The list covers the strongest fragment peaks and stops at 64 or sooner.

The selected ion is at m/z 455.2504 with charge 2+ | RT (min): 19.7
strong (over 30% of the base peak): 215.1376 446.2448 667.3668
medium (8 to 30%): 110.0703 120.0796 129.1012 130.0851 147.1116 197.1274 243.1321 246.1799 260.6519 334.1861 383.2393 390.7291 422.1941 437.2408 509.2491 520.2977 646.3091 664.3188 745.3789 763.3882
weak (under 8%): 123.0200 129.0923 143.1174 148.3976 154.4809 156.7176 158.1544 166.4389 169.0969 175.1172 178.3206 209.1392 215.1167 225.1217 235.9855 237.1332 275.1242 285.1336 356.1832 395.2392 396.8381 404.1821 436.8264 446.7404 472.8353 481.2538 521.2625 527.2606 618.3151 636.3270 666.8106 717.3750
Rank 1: ELFHHVK
Estimated confidence: secure, 99%
PTMs: none
Monoisotopic mass: 908.4868 Da
Mass error: -0.6 ppm
Matched intensity: 82%
Order not fixed by the main ion series: none
Fragment matches:
- 446.2448: precursor-H2O^2+
- 215.1376: a2
- 667.3668: y5
- 383.2393: y3
- 520.2977: y4
- 147.1116: y1
- 646.3091: b5-H2O
- 334.1861: y5^2+
- 129.1012: y1-H2O
- 120.0796: immonium F
- 110.0703: immonium H
- 130.0851: y1-NH3
- 390.7291: y6^2+
- 246.1799: y2
- 763.3882: b6
- 509.2491: b4-H2O
- 745.3789: b6-H2O
- 243.1321: b2
- 422.1941: int(FHH)
- 664.3188: b5
- 260.6519: y4^2+
- 237.1332: int(HV)
- 521.2625: int(FHHV)
- 275.1242: int(HH)
- 225.1217: b2-H2O
- 285.1336: int(FH)
- 209.1392: int(HV-CO)
- 636.3270: a5
- 527.2606: b4
- 446.7404: precursor-NH3^2+

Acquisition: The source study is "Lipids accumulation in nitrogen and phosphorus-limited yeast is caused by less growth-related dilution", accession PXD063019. Organisms in this study: Yarrowia lipolytica and Rhodotorula toruloides. Sample conditions: strain: IFO0880; material: cells; method: label-free data-dependent acquisition, Orbitrap Fusion Lumos. Cleavage enzyme: trypsin. Ions fragmented via HCD.